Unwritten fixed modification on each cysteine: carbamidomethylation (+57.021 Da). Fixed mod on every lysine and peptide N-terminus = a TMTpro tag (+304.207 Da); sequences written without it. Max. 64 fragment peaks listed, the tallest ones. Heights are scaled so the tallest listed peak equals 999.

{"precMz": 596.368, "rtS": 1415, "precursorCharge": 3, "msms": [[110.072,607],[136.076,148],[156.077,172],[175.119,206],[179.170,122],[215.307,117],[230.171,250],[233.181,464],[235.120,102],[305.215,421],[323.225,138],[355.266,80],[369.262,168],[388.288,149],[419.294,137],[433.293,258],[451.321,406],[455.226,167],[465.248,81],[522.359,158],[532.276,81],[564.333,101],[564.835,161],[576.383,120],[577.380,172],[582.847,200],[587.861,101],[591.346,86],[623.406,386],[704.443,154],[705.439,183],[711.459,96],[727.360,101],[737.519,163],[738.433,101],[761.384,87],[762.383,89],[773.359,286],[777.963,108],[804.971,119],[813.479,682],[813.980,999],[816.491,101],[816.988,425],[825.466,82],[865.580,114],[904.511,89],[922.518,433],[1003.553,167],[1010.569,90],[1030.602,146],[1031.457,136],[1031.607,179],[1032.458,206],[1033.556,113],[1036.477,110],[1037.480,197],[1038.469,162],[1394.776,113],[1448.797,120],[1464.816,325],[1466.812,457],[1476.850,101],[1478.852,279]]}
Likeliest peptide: KQPSDTAK
Probability: 0.99
Lower-ranked matches: none found
Calculated mass: 1786.0770 Da
Explained intensity: 24%
Cleavages seen: 7 of 7
From protein: Retroelement silencing factor 1 (RESF1, Q9HCM1)
Protein's organism: Homo sapiens
Residues the ladder does not order: none
Assigned peaks: tag ion (305.215), b(1) 2+ (369.262), b(2) 2+ (433.293), y(1) (451.321), y(2) (522.359), b(5) 2+ (582.847), y(3) (623.406), b(1) (737.519), y(4) (738.433), y(5) (825.466), b(2) (865.580), y(6)-H2O (904.511), y(6) (922.518), y(7)-NH3 (1033.556)

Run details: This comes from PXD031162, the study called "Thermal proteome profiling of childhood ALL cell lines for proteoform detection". The sample originates from Homo sapiens. The sample: material: cells; health: childhood B cell precursor acute lymphoblastic leukemia; extract: soluble protein after heat treatment; fraction: 55. Protease used: trypsin. Instrument: Q Exactive HF, HCD.